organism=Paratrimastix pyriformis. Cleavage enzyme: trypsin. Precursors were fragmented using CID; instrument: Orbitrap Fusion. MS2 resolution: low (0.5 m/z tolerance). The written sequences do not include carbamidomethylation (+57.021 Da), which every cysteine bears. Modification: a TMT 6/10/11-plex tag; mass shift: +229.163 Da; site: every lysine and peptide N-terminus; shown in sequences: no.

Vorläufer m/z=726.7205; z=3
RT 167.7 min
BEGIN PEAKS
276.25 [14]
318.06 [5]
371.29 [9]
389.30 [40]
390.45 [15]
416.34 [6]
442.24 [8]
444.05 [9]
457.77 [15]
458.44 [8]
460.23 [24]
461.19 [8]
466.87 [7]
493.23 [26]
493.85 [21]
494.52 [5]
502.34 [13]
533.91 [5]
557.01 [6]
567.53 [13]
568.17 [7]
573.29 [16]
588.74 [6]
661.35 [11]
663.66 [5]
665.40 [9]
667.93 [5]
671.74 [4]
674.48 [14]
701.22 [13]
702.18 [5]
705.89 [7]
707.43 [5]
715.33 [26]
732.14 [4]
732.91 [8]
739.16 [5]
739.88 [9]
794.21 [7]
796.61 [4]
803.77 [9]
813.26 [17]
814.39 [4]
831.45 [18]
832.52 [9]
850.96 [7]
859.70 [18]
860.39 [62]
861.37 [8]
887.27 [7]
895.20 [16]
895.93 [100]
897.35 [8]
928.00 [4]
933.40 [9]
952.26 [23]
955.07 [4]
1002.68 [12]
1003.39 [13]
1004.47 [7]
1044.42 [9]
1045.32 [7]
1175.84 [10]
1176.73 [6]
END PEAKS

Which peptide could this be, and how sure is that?
ASSWAVTAMDDLQLALTR
Confidence: very high, 99%

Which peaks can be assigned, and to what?
276.25 -> y2, 389.30 -> y3, 442.24 -> y4-H2O, 460.23 -> y4, 461.19 -> y4+i, 573.29 -> y5, 661.35 -> b4, 665.40 -> y12-H2O^2, 674.48 -> y12^2, 701.22 -> y6, 702.18 -> y6+i, 796.61 -> y7-H2O, 803.77 -> b13^2, 831.45 -> b6, 832.52 -> b6+i, 850.96 -> b14-H2O^2, 860.39 -> b14^2, 895.93 -> y16^2 or b15^2, 952.26 -> b16^2, 1002.68 -> b17^2, 1003.39 -> b8, 1004.47 -> b8+i, 1044.42 -> y9, 1045.32 -> y9+i

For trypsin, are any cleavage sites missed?
It has none.

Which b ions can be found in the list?
b4, b6, b8, b13, b14, b16 and b17.

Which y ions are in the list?
y2, y3, y4, y5, y6, y9 and y12.